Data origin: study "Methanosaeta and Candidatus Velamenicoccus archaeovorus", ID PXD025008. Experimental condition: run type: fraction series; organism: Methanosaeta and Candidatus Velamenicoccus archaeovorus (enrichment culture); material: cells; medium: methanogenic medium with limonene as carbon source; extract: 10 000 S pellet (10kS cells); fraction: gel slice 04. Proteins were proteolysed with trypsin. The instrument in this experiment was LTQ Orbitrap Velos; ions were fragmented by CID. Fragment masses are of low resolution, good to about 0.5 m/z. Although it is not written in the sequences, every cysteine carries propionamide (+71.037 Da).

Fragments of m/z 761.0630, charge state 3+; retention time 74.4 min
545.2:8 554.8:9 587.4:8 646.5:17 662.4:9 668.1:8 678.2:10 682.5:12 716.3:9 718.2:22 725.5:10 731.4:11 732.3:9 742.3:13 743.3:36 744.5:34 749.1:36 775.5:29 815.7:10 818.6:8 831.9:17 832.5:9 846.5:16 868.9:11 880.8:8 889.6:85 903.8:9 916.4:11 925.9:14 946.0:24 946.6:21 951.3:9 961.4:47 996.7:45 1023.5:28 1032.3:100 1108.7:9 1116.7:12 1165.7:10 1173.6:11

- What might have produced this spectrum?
  #1 SMATLDLDRLGFDAETLATIK | confident

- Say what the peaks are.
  {"545.2": "y5", "554.8": "y10 2+", "587.4": "b11 2+", "646.5": "y6", "718.2": "y13 2+", "775.5": "y7 or y14 2+", "818.6": "b15 2+", "831.9": "y15 2+", "846.5": "y8", "868.9": "b16 2+", "889.6": "y16 2+", "925.9": "b17 2+", "946.0": "y17 2+", "961.4": "y9 or b18 2+", "996.7": "y18 2+", "1032.3": "y19 2+", "1108.7": "y10", "1116.7": "b10", "1165.7": "y11", "1173.6": "b11"}